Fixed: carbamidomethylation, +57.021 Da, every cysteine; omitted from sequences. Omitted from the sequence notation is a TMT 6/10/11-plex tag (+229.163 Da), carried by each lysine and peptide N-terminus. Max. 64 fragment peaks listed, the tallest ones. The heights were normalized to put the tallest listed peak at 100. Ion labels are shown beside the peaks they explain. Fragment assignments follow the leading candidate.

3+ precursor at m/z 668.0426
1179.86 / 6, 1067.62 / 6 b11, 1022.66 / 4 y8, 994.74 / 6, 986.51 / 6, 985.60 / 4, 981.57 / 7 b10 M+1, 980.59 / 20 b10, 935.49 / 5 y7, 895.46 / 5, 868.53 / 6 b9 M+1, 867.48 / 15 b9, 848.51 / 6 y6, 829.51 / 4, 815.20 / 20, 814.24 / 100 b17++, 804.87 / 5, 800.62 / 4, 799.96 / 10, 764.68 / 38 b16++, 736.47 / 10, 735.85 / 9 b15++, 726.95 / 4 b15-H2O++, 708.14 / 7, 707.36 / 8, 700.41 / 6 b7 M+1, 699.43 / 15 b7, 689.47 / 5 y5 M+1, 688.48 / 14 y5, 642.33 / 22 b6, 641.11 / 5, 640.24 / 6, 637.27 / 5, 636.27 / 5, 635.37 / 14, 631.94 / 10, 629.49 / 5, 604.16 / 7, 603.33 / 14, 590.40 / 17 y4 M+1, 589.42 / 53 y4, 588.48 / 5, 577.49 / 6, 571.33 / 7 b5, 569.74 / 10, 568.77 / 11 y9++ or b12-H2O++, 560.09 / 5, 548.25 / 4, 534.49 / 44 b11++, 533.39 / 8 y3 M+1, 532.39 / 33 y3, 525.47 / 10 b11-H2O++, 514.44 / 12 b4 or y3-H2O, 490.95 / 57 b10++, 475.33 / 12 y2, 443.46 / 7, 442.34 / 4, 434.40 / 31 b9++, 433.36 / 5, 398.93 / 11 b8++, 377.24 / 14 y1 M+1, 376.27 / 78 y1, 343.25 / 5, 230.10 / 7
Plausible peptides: {"AAAAGAGPALSSCVGGVK": "99%"}
Modifications: only the fixed ones | Monoisotopic mass: 2001.1083 Da | Mass error: -1.2 ppm | Share of listed intensity explained: 75% | Bond coverage: 13 of 17 | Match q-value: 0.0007 | Source protein: Uncharacterized protein (PECAL_6P08020, A0A8J2X4N4) | Species: Pelagomonas calceolata | Observed mass: 2001.106 Da | Order not shown by the fragments: A1-G5

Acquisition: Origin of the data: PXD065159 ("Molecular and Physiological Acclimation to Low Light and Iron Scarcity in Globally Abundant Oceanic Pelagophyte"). The specimen is from Pelagomonas calceolata. Sample conditions: strain: CCMP1756; material: cells; medium: Aquil synthetic seawater; mixed conditions: iron replete, deplete and resupply at high and low light, day and night, plus pooled reference; fraction: 3. The protein sample was treated with trypsin for digestion. Mass spectrometer LTQ Orbitrap Velos, fragmentation CID. Fragment m/z values are accurate only to about 0.5.